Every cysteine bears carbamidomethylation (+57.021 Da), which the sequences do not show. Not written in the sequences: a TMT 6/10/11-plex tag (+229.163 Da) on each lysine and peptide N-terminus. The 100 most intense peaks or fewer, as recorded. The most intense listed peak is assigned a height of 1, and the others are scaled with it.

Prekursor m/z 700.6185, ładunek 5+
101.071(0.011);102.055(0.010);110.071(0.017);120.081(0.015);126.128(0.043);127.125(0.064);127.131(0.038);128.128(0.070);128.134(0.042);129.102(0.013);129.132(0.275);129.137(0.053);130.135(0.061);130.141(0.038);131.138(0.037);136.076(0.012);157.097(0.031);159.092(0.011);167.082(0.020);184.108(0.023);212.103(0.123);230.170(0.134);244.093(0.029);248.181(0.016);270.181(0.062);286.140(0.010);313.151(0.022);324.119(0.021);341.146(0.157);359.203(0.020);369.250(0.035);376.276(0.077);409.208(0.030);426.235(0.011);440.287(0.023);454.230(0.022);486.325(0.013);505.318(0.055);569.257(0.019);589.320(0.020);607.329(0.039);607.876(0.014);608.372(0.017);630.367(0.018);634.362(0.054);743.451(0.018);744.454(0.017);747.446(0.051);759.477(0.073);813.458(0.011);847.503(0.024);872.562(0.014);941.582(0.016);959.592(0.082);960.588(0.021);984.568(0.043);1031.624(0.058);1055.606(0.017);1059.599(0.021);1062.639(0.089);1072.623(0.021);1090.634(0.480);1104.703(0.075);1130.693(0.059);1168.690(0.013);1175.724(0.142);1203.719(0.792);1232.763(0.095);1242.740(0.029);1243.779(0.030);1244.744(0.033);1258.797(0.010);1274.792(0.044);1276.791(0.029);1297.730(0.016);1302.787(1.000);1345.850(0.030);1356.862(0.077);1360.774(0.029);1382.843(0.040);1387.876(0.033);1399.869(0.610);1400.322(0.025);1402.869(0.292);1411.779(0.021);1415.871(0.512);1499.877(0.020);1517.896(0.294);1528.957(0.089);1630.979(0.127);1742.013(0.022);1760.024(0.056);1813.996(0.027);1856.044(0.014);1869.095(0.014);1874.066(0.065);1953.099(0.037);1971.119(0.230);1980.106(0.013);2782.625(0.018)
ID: GKDLSMIVLLPNEIDGLQKLEEK, confident
Mods: only the fixed ones
Calculated monoisotopic mass: 3498.0554 Da
Precursor mass error: +0.2 ppm
Share of listed intensity explained: 79%
Bonds covered: 20 of 22
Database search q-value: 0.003
Measured neutral mass: 3498.056 Da
Order taken from the database: G1-D3
What each peak is: 101.07 -> Q immonium, 102.06 -> E immonium, 126.13 -> reporter, 127.13 -> reporter, 127.13 -> reporter, 128.13 -> reporter, 128.13 -> reporter, 129.13 -> reporter, 129.14 -> reporter, 130.14 -> reporter, 130.14 -> reporter, 131.14 -> reporter, 184.11 -> PN-CO internal, 212.10 -> PN internal, 230.17 -> tag ion, 244.09 -> NE internal, 286.14 -> IDG internal, 341.15 -> PNE internal, 376.28 -> y1, 454.23 -> LPNE internal, 486.33 -> QK internal, 505.32 -> y2, 569.26 -> PNEID internal, 607.88 -> y6-H2O++, 608.37 -> y6-NH3++, 634.36 -> y3, 747.45 -> y4, 759.48 -> b3, 847.50 -> y18+++, 872.56 -> b4, 941.58 -> b5-H2O, 959.59 -> b5, 960.59 -> b5 iso1, 1062.64 -> a6, 1072.62 -> b6-H2O, 1090.63 -> b6, 1104.70 -> y5, 1175.72 -> a7, 1203.72 -> b7, 1232.76 -> y6, 1274.79 -> a8, 1302.79 -> b8, 1345.85 -> y7, 1387.88 -> a9, 1402.87 -> y8, 1415.87 -> b9, 1499.88 -> y9-H2O, 1517.90 -> y9, 1528.96 -> b10, 1630.98 -> y10, 1742.01 -> y11-H2O, 1760.02 -> y11, 1856.04 -> y12-H2O, 1869.10 -> b13, 1874.07 -> y12, 1953.10 -> y13-H2O, 1971.12 -> y13

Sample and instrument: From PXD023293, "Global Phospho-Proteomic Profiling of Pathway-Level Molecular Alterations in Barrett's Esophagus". Sample origin: Homo sapiens. The sample: material: esophageal biopsy; multiplexed: Barrett's esophagus, paired adjacent normal and non-Barrett's control biopsies. Proteins were subjected to digestion with trypsin. Measurements were performed with Q Exactive HF-X as the instrument. Processing: isotope clusters collapsed and converted to charge 1; other peaks left as measured.